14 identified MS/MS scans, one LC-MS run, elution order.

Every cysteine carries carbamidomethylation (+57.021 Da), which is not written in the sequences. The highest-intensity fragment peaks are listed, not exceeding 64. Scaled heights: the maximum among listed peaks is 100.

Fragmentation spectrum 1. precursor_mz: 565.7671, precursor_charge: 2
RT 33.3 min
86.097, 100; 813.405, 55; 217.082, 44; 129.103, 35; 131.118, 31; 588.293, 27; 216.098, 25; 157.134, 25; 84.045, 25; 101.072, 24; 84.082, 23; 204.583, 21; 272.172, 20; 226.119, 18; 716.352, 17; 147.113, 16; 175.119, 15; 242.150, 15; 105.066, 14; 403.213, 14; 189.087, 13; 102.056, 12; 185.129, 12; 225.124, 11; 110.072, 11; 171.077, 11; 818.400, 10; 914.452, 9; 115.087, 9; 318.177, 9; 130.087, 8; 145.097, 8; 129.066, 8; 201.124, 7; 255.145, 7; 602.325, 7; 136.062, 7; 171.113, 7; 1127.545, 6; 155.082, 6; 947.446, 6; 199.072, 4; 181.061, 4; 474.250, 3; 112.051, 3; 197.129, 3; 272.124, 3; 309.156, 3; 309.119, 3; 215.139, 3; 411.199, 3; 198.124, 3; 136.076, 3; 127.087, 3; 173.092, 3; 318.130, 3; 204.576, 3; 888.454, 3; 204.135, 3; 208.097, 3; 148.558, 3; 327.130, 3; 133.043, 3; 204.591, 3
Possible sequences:
1. TDTPQNAMPR (almost certain)
Explained peaks: y1 +R at 175.119 | y2 +P at 272.172 | y3 +M at 403.213 | y4 +A at 474.250 | y5 +N at 588.293 | y6 +Q at 716.352 | y7 +P at 813.405 | y8 +T at 914.452 | b2 +TD at 217.082 | b3 +T at 318.130 | y2-17 at 255.145 | b2-18 at 199.072 | a2 at 189.087 | internal PQNA at 411.199 | Imm-Q-17 at 84.045 | Imm-Q at 101.072

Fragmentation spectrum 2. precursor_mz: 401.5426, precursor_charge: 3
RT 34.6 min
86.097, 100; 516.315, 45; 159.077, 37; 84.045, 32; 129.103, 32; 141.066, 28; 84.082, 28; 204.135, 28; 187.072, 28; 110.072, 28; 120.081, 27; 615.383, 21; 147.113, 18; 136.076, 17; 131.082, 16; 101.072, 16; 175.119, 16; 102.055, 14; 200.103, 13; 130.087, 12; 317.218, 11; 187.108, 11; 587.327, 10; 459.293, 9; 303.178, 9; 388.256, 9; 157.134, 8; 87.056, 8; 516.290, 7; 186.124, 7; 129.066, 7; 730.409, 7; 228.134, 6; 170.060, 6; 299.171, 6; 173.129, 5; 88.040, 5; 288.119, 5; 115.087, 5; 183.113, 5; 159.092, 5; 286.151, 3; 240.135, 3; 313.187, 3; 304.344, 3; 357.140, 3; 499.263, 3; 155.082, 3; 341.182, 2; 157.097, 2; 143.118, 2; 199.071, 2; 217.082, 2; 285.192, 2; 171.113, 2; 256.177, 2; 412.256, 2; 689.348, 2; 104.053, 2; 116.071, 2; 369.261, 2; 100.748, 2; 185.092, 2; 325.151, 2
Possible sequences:
1. SAESLQANVQR (almost certain)
Explained peaks: y1 +R at 175.119 | y2 +Q at 303.178 | y4 +NV at 516.290 | y5 +A at 587.327 | b2 +SA at 159.077 | b3 +E at 288.119 | y2-17 at 286.151 | y4-17 at 499.263 | b2-18 at 141.066 | b4-18 at 357.140 | a2 at 131.082 | internal LQA at 313.187 | Imm-E-18 at 84.045 | Imm-L/I at 86.097 | Imm-N at 87.056 | Imm-Q at 101.072 | Imm-E at 102.055

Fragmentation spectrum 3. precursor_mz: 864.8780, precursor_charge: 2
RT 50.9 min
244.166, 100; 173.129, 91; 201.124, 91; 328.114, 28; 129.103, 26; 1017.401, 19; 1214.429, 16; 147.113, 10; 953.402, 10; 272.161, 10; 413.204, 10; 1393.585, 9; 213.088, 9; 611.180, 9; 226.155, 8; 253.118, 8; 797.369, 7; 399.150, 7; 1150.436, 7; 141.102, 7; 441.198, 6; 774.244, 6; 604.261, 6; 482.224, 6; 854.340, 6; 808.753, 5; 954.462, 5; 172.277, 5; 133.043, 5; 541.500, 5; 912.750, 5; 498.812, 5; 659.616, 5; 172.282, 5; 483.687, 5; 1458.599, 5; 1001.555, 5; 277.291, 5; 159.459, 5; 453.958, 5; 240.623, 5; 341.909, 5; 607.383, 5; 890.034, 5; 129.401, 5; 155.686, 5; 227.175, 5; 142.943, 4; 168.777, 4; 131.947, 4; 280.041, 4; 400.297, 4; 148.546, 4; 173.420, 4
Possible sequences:
1. TVAPDDIYCM(ox)TSDPK (highly likely)
Explained peaks: y1 +K at 147.113 | y2 +P at 244.166 | y7 at 854.340 | y8 +Y at 1017.401 | b2 +TV at 201.124 | b3 +A at 272.161 | y1-18 at 129.103 | y2-18 at 226.155 | y8-64 at 953.402 | a2 at 173.129 | internal PD at 213.088 | internal PDD at 328.114 | internal APDD at 399.150 | internal PDDI at 441.198 | internal PDDIY at 604.261 | Imm-C(cam) at 133.043

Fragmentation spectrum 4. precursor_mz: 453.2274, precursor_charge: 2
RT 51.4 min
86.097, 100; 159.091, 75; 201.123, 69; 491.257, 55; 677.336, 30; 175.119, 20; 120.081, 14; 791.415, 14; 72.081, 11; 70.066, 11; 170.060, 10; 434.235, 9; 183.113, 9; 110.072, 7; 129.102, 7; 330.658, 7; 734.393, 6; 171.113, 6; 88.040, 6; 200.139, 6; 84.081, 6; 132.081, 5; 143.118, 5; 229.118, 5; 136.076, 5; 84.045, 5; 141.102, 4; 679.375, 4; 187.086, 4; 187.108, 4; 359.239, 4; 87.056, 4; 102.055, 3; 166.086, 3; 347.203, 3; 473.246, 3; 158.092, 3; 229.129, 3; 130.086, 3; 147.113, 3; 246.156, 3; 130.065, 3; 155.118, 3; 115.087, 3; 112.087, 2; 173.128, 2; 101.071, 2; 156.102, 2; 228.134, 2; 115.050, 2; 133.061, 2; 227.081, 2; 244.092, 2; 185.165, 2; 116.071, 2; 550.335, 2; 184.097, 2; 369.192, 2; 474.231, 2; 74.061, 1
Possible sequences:
1. DLWGSTAR (almost certain)
Explained peaks: y1 +R at 175.119 | y2 +A at 246.156 | y3 +T at 347.203 | y4 +S at 434.235 | y5 +G at 491.257 | y6 +W at 677.336 | b2 +DL at 229.118 | y1-17 at 158.092 | y2-17 at 229.129 | y5-18 at 473.246 | y5-17 at 474.231 | y6-17(2+) at 330.658 | a1 at 88.040 | a2 at 201.123 | Imm-T at 74.061 | Imm-L/I at 86.097 | Imm-R-17 at 112.087 | Imm-W at 159.091
Further peaks fit a co-eluting peptide: LGGGNFAIR/2 at m/z 452.75, with b2 at 171.113 | b3 at 228.134 | y3 at 359.239 | y7 at 734.393 | y8 at 791.415

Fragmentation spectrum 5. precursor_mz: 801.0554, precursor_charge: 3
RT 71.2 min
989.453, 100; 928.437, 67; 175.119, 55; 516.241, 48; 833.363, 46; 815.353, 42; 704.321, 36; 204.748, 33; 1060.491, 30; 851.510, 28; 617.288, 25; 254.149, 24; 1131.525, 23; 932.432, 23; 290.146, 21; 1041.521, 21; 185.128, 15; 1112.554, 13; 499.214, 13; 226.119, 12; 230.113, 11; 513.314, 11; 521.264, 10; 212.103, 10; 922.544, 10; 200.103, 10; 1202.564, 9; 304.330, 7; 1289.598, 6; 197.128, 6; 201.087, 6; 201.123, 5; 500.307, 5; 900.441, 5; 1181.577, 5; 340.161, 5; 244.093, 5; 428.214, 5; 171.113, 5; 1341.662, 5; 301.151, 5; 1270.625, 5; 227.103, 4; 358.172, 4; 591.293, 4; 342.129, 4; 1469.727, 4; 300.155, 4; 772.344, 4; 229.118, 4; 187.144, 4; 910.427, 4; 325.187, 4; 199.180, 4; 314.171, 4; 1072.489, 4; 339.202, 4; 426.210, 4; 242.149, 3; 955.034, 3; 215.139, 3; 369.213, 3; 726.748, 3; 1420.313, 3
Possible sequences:
1. ERAEEEALLASAAAGVESTPEDR (almost certain)
Explained peaks: y1 +R at 175.119 | y2 +D at 290.146 | y4 +PE at 516.241 | y5 +T at 617.288 | y6 +S at 704.321 | y7 +E at 833.363 | y8 +V at 932.432 | y9 +G at 989.453 | y10 +A at 1060.491 | y11 +A at 1131.525 | y12 +A at 1202.564 | y13 +S at 1289.598 | b7 at 815.353 | b8 +L at 928.437 | b9 +L at 1041.521 | b9(2+) at 521.264 | b10 +A at 1112.554 | b12 +SA at 1270.625 | b13 +A at 1341.662 | b15 +AG at 1469.727 | y4-17 at 499.214 | b3-17 at 340.161 | b8-18 at 910.427 | b11-18 at 1181.577 | b11-18(2+) at 591.293 | a8 at 900.441 | internal AL at 185.128 | internal AAG at 200.103 | internal AE at 201.087 | internal VE-28 at 201.123 | internal ASA-18 at 212.103 | internal PE at 227.103 | internal VE at 229.118 | internal ASA at 230.113 | internal ASAA at 301.151 | internal EAL at 314.171 | internal PED at 342.129

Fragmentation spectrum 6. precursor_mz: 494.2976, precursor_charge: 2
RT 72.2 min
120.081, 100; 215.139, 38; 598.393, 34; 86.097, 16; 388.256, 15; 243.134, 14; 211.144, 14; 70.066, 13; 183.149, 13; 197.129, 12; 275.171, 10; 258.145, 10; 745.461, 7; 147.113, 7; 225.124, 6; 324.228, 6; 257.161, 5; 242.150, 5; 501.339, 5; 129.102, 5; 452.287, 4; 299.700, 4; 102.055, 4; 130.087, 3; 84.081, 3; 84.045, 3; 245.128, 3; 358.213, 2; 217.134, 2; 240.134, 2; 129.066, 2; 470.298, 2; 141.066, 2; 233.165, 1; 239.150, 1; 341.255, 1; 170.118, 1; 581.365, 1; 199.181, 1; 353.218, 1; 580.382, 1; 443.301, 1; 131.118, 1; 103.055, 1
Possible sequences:
1. ELFPIIQK (almost certain)
Explained peaks: y1 +K at 147.113 | y2 +Q at 275.171 | y3 +I at 388.256 | y4 +I at 501.339 | y5 +P at 598.393 | y5(2+) at 299.700 | y6 +F at 745.461 | b2 +EL at 243.134 | y1-18 at 129.102 | y1-17 at 130.087 | y2-18 at 257.161 | y2-17 at 258.145 | y5-17 at 581.365 | b2-18 at 225.124 | a1 at 102.055 | a2 at 215.139 | internal PI-28 at 183.149 | internal PI at 211.144 | internal FP-28 at 217.134 | internal IQ at 242.150 | internal FP at 245.128 | internal PII at 324.228 | internal LFP at 358.213 | internal PIIQ at 452.287 | Imm-P at 70.066 | Imm-E-18 at 84.045 | Imm-K-17 at 84.081 | Imm-L/I at 86.097 | Imm-F at 120.081

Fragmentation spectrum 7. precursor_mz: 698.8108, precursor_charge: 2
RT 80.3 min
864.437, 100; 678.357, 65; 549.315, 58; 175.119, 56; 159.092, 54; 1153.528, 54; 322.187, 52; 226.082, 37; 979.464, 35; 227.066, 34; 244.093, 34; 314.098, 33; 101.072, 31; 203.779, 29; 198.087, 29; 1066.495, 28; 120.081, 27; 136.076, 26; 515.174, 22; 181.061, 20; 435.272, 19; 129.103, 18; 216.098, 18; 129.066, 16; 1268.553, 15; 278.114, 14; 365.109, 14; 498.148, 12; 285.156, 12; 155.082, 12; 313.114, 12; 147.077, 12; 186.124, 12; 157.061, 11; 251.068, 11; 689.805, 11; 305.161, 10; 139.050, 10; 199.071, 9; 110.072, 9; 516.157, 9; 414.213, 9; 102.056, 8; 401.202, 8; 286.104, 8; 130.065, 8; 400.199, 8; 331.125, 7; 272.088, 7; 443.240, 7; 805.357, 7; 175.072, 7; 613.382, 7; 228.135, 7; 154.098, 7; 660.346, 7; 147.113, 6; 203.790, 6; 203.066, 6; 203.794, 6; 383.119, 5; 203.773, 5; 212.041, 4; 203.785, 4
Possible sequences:
1. QDSSDWENIFR (almost certain)
Explained peaks: y1 +R at 175.119 | y2 +F at 322.187 | y3 +I at 435.272 | y4 +N at 549.315 | y5 +E at 678.357 | y6 +W at 864.437 | y7 +D at 979.464 | y8 +S at 1066.495 | y9 +S at 1153.528 | y10 +D at 1268.553 | b2 +QD at 244.093 | b3 +S at 331.125 | y2-17 at 305.161 | y5-18 at 660.346 | b2-18 at 226.082 | b2-17 at 227.066 | b3-18 at 313.114 | b3-17 at 314.098 | b5-18 at 515.174 | b5-17 at 516.157 | a1 at 101.072 | a2 at 216.098 | precursor-18(2+) at 689.805 | internal SS-28 at 147.077 | internal SS-18 at 157.061 | internal SS at 175.072 | internal DS at 203.066 | internal NI at 228.135 | Imm-E at 102.056 | Imm-F at 120.081 | Imm-W at 159.092

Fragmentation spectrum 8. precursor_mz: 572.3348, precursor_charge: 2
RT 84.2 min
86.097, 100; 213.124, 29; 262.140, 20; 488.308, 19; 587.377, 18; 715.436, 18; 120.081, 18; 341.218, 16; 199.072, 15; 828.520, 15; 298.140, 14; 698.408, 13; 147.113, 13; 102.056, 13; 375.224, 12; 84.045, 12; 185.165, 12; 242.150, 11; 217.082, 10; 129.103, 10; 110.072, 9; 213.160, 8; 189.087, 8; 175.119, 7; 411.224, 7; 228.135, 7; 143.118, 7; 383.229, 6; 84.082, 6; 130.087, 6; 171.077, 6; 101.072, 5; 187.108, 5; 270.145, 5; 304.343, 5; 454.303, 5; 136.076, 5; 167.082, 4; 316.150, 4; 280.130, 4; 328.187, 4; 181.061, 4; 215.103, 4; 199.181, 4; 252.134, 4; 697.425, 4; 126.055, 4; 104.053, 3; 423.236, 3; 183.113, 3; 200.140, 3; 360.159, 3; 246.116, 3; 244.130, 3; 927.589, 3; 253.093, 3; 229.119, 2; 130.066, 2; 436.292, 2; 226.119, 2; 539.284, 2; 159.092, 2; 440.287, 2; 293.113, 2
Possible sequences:
1. ESVIQVLIDK (almost certain)
Explained peaks: y1 +K at 147.113 | y2 +D at 262.140 | y3 +I at 375.224 | y4 +L at 488.308 | y5 +V at 587.377 | y6 +Q at 715.436 | y7 +I at 828.520 | y8 +V at 927.589 | b2 +ES at 217.082 | b3 +V at 316.150 | y1-18 at 129.103 | y1-17 at 130.087 | y2-18 at 244.130 | y6-18 at 697.425 | y6-17 at 698.408 | b2-18 at 199.072 | b3-18 at 298.140 | b4-18 at 411.224 | b5-18 at 539.284 | a1 at 102.056 | a2 at 189.087 | internal VI-28 at 185.165 | internal SV at 187.108 | internal QV-28 at 200.140 | internal VI at 213.160 | internal QV at 228.135 | internal ID at 229.119 | internal IQ at 242.150 | internal VIQ at 341.218 | internal VIQV at 440.287 | internal IQVL at 454.303 | Imm-E-18 at 84.045 | Imm-K-17 at 84.082 | Imm-L/I at 86.097 | Imm-Q at 101.072

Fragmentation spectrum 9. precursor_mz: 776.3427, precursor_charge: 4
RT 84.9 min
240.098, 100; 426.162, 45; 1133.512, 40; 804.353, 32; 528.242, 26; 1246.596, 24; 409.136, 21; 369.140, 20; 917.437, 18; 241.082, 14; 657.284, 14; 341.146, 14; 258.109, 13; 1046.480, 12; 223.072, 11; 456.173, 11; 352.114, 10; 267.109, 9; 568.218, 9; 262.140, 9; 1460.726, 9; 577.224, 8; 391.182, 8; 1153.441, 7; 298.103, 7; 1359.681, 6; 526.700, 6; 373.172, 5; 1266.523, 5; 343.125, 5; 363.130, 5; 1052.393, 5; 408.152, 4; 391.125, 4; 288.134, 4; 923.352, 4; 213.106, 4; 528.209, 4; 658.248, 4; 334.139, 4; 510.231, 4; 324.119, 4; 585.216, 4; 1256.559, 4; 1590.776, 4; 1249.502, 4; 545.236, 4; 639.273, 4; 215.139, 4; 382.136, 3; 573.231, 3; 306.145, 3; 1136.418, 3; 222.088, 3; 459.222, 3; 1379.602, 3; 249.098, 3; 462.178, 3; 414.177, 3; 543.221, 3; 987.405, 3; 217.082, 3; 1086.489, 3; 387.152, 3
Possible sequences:
1. EQEGFPNEDESNHETILSEIFEHEDK (almost certain)
Explained peaks: y2 +DK at 262.140 | y3 +E at 391.182 | y4 +H at 528.242 | y5 +E at 657.284 | y6 +F at 804.353 | y7 +I at 917.437 | y7(2+) at 459.222 | y8 +E at 1046.480 | y9 +S at 1133.512 | y10 +L at 1246.596 | y11 +I at 1359.681 | y12 +T at 1460.726 | y18(2+) at 1086.489 | y21(2+) +PNE at 1256.559 | b2 +EQ at 258.109 | b3 +E at 387.152 | y3-18 at 373.172 | y4-18 at 510.231 | y5-18 at 639.273 | b2-18 at 240.098 | b2-17 at 241.082 | b3-18 at 369.140 | b4-18 at 426.162 | b5-18 at 573.231 | internal TI at 215.139 | internal ES at 217.082 | internal HE-18 at 249.098 | internal HE at 267.109 | internal EGF at 334.139 | internal PNE at 341.146 | internal HED at 382.136 | internal FEH at 414.177 | internal PNED at 456.173 | internal FEHE at 543.221 | internal PNEDE at 585.216

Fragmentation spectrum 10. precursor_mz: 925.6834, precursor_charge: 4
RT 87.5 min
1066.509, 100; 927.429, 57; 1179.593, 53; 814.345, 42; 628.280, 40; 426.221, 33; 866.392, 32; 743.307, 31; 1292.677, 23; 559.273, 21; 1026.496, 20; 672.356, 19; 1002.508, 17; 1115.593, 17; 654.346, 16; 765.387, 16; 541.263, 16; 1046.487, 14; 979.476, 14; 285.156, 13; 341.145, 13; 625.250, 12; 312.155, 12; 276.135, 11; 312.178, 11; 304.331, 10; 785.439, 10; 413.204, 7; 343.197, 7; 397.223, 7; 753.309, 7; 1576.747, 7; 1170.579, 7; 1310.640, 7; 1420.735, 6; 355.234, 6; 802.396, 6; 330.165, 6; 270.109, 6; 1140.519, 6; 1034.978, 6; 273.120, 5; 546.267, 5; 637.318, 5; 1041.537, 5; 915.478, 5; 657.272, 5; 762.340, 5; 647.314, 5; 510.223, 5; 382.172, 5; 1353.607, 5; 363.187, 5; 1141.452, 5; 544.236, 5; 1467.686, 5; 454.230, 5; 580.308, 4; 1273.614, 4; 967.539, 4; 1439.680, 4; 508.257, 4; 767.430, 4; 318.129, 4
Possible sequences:
1. AFGSQGVDIGNLNFPDGATFDHEGNLVLADSDNHR (highly likely)
Explained peaks: y2 +HR at 312.178 | y3 +N at 426.221 | y5 +SD at 628.280 | y6 +D at 743.307 | y7 +A at 814.345 | y8 +L at 927.429 | y9 +V at 1026.496 | y12 +GNL at 1310.640 | y13 +E at 1439.680 | y14 +H at 1576.747 | y21(2+) at 1140.519 | b3 +AFG at 276.135 | b7 at 647.314 | b8 +D at 762.340 | b11 +IGN at 1046.487 | b13 +LN at 1273.614 | internal PDG at 270.109 | internal GSQ at 273.120 | internal QGV at 285.156 | internal PDGA at 341.145

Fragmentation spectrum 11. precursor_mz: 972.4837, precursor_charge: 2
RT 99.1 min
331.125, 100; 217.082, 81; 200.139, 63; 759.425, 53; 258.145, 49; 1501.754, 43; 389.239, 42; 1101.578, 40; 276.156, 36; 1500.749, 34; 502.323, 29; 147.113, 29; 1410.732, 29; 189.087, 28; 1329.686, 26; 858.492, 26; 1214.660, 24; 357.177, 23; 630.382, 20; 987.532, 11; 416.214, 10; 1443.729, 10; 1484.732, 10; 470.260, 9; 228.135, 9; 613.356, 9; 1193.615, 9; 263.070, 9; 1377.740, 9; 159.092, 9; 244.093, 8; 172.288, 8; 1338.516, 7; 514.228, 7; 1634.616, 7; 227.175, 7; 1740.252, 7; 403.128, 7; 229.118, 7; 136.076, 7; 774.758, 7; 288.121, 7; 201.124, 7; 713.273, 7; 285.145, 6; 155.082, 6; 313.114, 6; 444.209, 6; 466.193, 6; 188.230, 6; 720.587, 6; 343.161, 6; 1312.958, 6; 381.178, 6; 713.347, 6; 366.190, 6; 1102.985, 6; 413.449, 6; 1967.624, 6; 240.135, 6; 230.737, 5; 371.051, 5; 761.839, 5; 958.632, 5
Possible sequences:
1. SENLGNDLNEVEQLLEK (almost certain)
Explained peaks: y1 +K at 147.113 | y2 +E at 276.156 | y3 +L at 389.239 | y4 +L at 502.323 | y5 +Q at 630.382 | y6 +E at 759.425 | y7 +V at 858.492 | y8 +E at 987.532 | y9 +N at 1101.578 | y10 +L at 1214.660 | y11 +D at 1329.686 | y12 +N at 1443.729 | y13 +G at 1500.749 | b2 +SE at 217.082 | b3 +N at 331.125 | b4 +L at 444.209 | y2-18 at 258.145 | y5-17 at 613.356 | b3-18 at 313.114 | b7-17 at 713.273 | a2 at 189.087 | a4 at 416.214 | internal NL-28 at 200.139 | internal DL-28 at 201.124 | internal LL at 227.175 | internal NL at 228.135 | internal DL at 229.118 | internal EN at 244.093 | internal NDL at 343.161 | internal ENL at 357.177 | internal VEQL at 470.260 | y13 iso1 at 1501.754

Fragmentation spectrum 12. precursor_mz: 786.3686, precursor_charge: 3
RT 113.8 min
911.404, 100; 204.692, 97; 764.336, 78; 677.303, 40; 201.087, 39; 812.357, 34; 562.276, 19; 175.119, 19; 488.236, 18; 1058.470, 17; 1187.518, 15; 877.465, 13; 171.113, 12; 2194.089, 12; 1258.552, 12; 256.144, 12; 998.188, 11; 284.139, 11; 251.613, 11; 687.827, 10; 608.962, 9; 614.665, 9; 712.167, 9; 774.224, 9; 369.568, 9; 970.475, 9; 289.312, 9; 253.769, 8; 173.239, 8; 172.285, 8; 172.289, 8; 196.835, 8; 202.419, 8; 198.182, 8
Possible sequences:
1. GLPWSATAESVAEFFSDCNIR (highly likely)
Explained peaks: y1 +R at 175.119 | y4 +CNI at 562.276 | y5 +D at 677.303 | y6 +S at 764.336 | y7 +F at 911.404 | y8 +F at 1058.470 | y9 +E at 1187.518 | y10 +A at 1258.552 | b2 +GL at 171.113 | internal AE at 201.087 | internal PW-28 at 256.144 | internal PW at 284.139

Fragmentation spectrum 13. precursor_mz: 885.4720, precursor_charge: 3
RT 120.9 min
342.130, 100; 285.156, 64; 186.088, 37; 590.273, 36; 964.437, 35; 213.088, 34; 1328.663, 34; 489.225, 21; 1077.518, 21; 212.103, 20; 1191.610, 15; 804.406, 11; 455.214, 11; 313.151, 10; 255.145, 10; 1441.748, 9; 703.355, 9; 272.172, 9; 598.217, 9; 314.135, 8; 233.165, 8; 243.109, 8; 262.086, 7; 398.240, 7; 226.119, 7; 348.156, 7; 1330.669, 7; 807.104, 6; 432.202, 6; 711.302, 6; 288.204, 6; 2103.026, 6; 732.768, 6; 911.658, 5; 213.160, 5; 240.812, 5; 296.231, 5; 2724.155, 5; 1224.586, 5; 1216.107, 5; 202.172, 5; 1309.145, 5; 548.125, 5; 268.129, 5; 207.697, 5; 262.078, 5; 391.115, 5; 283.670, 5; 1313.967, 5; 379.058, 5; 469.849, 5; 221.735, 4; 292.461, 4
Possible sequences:
1. NAVLFEAINQIIHMDSEQSLLIR (highly likely)
Explained peaks: y2 +IR at 288.204 | y10 at 1191.610 | y11 +H at 1328.663 | y12 +I at 1441.748 | b2 +NA at 186.088 | b3 +V at 285.156 | b4 +L at 398.240 | b3-17 at 268.129 | internal FEA at 348.156

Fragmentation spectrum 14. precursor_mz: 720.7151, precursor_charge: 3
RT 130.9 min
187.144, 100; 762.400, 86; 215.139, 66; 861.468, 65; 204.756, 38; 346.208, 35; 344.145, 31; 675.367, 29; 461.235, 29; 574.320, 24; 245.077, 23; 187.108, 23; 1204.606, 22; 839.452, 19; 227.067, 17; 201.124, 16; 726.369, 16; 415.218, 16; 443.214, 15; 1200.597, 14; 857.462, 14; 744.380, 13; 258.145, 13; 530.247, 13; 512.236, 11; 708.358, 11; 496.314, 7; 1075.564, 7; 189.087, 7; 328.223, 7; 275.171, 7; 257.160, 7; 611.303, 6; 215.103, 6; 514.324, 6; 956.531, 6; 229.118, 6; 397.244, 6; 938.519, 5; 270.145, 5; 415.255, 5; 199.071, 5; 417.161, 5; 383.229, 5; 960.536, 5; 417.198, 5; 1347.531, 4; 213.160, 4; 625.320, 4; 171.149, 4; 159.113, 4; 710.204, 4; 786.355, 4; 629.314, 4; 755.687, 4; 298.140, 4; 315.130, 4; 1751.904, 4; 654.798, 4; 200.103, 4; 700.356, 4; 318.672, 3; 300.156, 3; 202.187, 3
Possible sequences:
1. TLLSVDDLVEDVVSTLDAQK (almost certain)
Explained peaks: y2 +QK at 275.171 | y3 +A at 346.208 | y4 +D at 461.235 | y5 +L at 574.320 | y6 +T at 675.367 | y7 +S at 762.400 | y8 +V at 861.468 | y9 +V at 960.536 | y10 +D at 1075.564 | y11 +E at 1204.606 | b2 +TL at 215.139 | b3 +L at 328.223 | b4 +S at 415.255 | b5 +V at 514.324 | b7 +DD at 744.380 | b8 +L at 857.462 | b9 +V at 956.531 | b11 +ED at 1200.597 | y2-18 at 257.160 | y2-17 at 258.145 | b4-18 at 397.244 | b5-18 at 496.314 | b7-18 at 726.369 | b8-18 at 839.452 | b9-18 at 938.519 | a2 at 187.144 | internal SV-28 at 159.113 | internal SV at 187.108 | internal ST at 189.087 | internal AQ at 200.103 | internal LS at 201.124 | internal LV at 213.160 | internal VD at 215.103 | internal ED-18 at 227.067 | internal DL at 229.118 | internal ED at 245.077 | internal LDA at 300.156 | internal DAQ at 315.130 | internal DDL at 344.145 | internal LSVD at 415.218 | internal SVDD at 417.161 | internal STLD at 417.198 | internal VDDL at 443.214

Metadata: Peptides were produced with trypsin as the protease. Instrument = Q Exactive.